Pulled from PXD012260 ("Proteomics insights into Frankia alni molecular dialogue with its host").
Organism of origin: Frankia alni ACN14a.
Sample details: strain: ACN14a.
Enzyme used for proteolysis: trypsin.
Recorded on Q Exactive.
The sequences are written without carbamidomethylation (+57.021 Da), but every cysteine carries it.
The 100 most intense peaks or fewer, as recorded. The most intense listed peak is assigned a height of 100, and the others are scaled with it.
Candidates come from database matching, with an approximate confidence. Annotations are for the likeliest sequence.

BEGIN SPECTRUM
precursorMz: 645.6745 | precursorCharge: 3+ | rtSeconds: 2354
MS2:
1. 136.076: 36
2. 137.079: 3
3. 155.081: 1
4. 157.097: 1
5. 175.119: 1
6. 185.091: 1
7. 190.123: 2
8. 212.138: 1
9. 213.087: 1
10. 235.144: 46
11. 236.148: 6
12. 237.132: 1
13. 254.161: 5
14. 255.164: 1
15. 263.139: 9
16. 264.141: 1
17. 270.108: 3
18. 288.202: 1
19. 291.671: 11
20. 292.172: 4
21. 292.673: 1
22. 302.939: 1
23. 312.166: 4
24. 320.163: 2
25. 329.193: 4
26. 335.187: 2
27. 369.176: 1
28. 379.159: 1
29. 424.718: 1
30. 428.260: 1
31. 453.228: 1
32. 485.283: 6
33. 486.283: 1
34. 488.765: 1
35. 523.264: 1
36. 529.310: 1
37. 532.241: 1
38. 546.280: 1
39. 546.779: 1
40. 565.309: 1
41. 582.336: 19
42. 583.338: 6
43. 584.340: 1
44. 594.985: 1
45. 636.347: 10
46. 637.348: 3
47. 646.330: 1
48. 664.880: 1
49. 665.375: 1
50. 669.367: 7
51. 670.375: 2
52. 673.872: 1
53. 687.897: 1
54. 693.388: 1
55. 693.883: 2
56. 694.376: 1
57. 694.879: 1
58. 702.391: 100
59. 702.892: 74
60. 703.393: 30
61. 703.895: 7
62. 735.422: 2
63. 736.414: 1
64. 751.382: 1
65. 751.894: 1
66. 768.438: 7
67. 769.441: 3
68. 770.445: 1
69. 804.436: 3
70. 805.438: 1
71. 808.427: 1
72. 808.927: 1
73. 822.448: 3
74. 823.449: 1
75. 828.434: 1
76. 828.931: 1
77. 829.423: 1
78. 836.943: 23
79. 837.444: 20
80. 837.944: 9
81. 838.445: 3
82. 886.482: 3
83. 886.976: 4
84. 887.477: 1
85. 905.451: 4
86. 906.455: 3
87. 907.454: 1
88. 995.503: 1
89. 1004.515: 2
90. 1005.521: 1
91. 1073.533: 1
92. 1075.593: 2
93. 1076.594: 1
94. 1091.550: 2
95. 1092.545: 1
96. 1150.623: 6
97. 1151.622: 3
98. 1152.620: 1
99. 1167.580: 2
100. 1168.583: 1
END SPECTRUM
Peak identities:
m/z 329.193: y3 +PRG
m/z 428.260: y4 +V
m/z 485.283: y5 +G
m/z 582.336: y6 +P
m/z 291.671: y6++
m/z 669.367: y7 +S
m/z 335.187: y7++
m/z 768.438: y8 +V
m/z 1150.623: y12
m/z 702.391: y14++ +PR
m/z 808.427: y16++ +PD
m/z 836.943: y17++ +G
m/z 886.482: y18++ +V
m/z 263.139: b2 +YV
m/z 320.163: b3 +G
m/z 532.241: b5 +PD
m/z 1167.580: b11
m/z 312.166: y3-NH3
m/z 565.309: y6-NH3
m/z 693.388: y14-H2O++
m/z 693.883: y14-NH3++
m/z 828.434: y17-NH3++
m/z 235.144: a2
m/z 155.081: int GP
m/z 157.097: int VG
m/z 185.091: int SP
m/z 213.087: int PD
m/z 254.161: int PR
m/z 270.108: int GPD
m/z 369.176: int VGPD
m/z 636.347: int PRPLGD
m/z 136.076: Imm-Y
m/z 137.079: Imm-Y 13C
m/z 236.148: a2 13C
m/z 255.164: int PR 13C
m/z 264.141: b2 13C
m/z 292.172: y6++ 13C
m/z 292.673: y6++ 13C2
m/z 486.283: y5 13C
m/z 583.338: y6 13C
m/z 584.340: y6 13C2
m/z 637.348: int PRPLGD 13C
m/z 670.375: y7 13C
m/z 702.892: y14++ 13C
m/z 703.393: y14++ 13C2
m/z 703.895: y14++ 13C3
m/z 769.441: y8 13C
m/z 770.445: y8 13C2
m/z 808.927: y16++ 13C
m/z 828.931: y17-NH3++ 13C
m/z 837.444: y17++ 13C
m/z 837.944: y17++ 13C2
m/z 838.445: y17++ 13C3
m/z 886.976: y18++ 13C
m/z 887.477: y18++ 13C2
m/z 1151.622: y12 13C
m/z 1152.620: y12 13C2
m/z 1168.583: b11 13C
Top candidate: YVGPDPRPLGDVSPGVPRG
Assignment confidence: secure, 99%
PTMs: none
Precursor error: +0.3 ppm
Share of listed intensity explained: 92%
Backbone bonds with an ion: 11 of 18
Residues whose order the peaks leave open: P4-D5, P6-R7, P8-D11, P17-G19